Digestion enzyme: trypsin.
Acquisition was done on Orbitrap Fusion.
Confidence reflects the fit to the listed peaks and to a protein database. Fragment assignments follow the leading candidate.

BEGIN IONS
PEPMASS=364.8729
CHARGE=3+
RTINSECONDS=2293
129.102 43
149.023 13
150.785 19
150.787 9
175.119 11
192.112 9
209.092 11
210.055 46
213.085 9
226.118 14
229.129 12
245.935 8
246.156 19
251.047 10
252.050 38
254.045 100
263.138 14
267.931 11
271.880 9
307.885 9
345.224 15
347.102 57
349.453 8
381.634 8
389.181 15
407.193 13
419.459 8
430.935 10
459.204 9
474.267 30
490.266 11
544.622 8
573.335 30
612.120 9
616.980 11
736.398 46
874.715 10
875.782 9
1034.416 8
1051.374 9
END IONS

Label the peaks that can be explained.
y1 at 175.119 | y2 at 246.156 | y3 at 345.224 | y4 at 474.267 | y5 at 573.335 | y6 at 736.398 | y8^2 at 490.266 | y2-17 at 229.129 | internal-DKY at 407.193

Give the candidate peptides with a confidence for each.
IDKYVEVAR (near certain, 99%)

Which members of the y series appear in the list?
y1, y2, y3, y4, y5, y6 and y8.

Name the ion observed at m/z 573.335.
m/z 573.335, ion y5, the last 5 residues (VEVAR), charge 1+.

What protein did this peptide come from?
Microtubule-associated protein EB1 (CHLRE_17g741200v5, Q84TR5), residues 88 to 96.

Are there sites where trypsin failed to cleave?
The chain stayed uncut after K3, which makes 1.